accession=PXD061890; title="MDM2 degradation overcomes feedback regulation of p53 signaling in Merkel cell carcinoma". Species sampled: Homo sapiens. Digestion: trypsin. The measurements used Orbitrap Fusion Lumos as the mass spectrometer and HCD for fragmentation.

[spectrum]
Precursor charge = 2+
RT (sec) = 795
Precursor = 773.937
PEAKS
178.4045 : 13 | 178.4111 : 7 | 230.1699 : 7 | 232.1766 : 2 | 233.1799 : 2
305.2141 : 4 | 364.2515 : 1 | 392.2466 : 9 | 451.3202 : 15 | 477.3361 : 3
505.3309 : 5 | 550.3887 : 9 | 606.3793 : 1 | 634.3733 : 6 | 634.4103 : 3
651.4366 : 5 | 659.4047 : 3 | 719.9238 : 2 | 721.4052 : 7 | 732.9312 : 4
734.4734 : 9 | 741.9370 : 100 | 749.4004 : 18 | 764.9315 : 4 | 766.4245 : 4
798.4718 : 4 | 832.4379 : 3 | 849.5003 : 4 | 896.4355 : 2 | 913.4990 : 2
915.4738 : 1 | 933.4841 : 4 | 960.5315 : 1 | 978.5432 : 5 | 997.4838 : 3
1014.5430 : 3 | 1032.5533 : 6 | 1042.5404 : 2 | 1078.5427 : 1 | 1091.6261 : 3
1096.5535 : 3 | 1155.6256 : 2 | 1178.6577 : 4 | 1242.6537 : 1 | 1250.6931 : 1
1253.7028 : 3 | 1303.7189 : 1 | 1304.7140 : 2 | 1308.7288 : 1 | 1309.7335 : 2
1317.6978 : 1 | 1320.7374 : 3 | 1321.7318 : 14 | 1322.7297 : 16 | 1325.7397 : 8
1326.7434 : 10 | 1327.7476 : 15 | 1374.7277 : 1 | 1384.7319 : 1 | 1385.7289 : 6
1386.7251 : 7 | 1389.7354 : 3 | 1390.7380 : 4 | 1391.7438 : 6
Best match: (tmtpro)-SIEDM(ox)TVK(tmtpro) (very high, 99%)
Elemental formula: C54[13C]14H117N11[15N]4O22S; Calculated monoisotopic mass: 1545.8569 Da; Share of listed intensity explained: 60%; Bonds covered: 7 of 7; Protein's organism: Homo sapiens; Observed mass: 1545.859 Da; Residues whose order the peaks leave open: none
What each peak is: 451.3202 -> y1+, 550.3887 -> y2+, 651.4366 -> y3+, 798.4718 -> y4+, 913.4990 -> y5+, 1042.5404 -> y6+, 1155.6256 -> y7+, 392.2466 -> b1+, 505.3309 -> b2+, 634.3733 -> b3+, 749.4004 -> b4+, 896.4355 -> b5+, 997.4838 -> b6+, 1096.5535 -> b7+, 634.4103 -> y3-NH3+, 734.4734 -> y4-CH4SO+, 849.5003 -> y5-CH4SO+, 978.5432 -> y6-CH4SO+, 1091.6261 -> y7-CH4SO+, 832.4379 -> b5-CH4SO+, 933.4841 -> b6-CH4SO+, 1032.5533 -> b7-CH4SO+, 1078.5427 -> b7-H2O+, 364.2515 -> a1+, 477.3361 -> a2+, 606.3793 -> a3+, 721.4052 -> a4+, 741.9370 -> precursor-CH4SO++, 764.9315 -> precursor-H2O++, 305.2141 -> whole tag